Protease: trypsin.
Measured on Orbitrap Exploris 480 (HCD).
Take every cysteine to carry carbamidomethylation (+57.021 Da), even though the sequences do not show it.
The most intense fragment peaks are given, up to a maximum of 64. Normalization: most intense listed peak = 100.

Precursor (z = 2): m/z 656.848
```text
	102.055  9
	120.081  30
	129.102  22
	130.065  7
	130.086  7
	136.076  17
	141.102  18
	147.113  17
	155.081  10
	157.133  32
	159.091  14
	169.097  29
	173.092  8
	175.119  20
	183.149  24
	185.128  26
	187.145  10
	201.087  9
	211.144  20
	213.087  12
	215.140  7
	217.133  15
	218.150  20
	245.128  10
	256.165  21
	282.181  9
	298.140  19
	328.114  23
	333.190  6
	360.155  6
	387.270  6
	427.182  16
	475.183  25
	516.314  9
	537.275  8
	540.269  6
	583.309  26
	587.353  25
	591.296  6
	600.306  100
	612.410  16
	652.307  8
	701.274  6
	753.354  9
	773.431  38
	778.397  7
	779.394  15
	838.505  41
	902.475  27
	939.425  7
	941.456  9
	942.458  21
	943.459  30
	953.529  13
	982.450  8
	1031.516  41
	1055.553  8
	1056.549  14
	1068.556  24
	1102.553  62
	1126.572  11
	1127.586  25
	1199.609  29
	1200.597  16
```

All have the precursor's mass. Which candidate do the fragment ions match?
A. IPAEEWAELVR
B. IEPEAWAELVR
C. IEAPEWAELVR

Option: A; peptide: IPAEEWAELVR.

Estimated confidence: 99%
Fragment matches: immonium E = 102.055; immonium W = 159.091; y1+ = 175.119; a2+ = 183.149; b2+ = 211.144; b3+ = 282.181; PAE internal = 298.140; y3+ = 387.270; PAEE internal = 427.182; y4+ = 516.314; b5+ = 540.269; y5+ = 587.353; y10-H2O++ = 591.296; y10++ = 600.306; y6+ = 773.431; y7+ = 902.475; y8+ = 1031.516; y9+ = 1102.553; y10+ = 1199.609